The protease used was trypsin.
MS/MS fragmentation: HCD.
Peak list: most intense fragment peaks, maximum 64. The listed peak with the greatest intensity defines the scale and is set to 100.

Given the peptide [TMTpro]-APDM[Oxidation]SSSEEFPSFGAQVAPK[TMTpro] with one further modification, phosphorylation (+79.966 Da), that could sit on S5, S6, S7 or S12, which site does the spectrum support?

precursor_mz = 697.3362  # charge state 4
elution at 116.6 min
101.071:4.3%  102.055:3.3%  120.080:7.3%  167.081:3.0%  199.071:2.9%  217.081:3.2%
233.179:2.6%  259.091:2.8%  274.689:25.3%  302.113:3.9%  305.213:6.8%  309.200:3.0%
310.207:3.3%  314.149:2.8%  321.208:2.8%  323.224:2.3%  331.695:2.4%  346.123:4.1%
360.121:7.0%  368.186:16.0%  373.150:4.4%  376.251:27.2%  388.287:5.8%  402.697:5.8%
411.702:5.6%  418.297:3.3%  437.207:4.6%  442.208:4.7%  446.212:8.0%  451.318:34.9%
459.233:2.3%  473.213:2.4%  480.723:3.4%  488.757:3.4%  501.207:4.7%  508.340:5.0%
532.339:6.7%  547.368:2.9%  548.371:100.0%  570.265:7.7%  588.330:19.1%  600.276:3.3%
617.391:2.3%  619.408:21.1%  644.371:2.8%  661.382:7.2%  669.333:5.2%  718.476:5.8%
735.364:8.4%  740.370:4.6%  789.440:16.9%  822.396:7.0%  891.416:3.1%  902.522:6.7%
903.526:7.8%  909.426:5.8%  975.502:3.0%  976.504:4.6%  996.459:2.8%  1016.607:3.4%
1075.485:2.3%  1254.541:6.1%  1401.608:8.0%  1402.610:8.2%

Localized to S12: [TMTpro]-APDM[Oxidation]SSSEEFPS[Phospho]FGAQVAPK[TMTpro]. The evidence from b7+ at 996.459, b9+ at 1254.541 and b10+ at 1401.608 fits S12 and not S7. Putting the modification on S12 matches b6+ at 909.426, b9+ at 1254.541 and b10+ at 1401.608; putting it on S6 does not. It is S12, and not S5, that fits b5+ at 822.396, b9+ at 1254.541 and b10+ at 1401.608.

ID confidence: confident
Fragment annotation:
101.071 → immonium Q
102.055 → immonium E
120.080 → immonium F
199.071 → SE-H2O internal
217.081 → SE internal
259.091 → EE internal
274.689 → y2++
305.213 → tag ion
310.207 → y3++
346.123 → SEE internal
360.121 → PDM[Oxidation] internal
376.251 → b1+
451.318 → y1+
548.371 → y2+
588.330 → b3+
619.408 → y3+
644.371 → y10-H3PO4++
718.476 → y4+
735.364 → b4+
822.396 → b5+
891.416 → b6-H2O+
909.426 → b6+
996.459 → b7+
1254.541 → b9+
1401.608 → b10+
1402.610 → b10+ isotope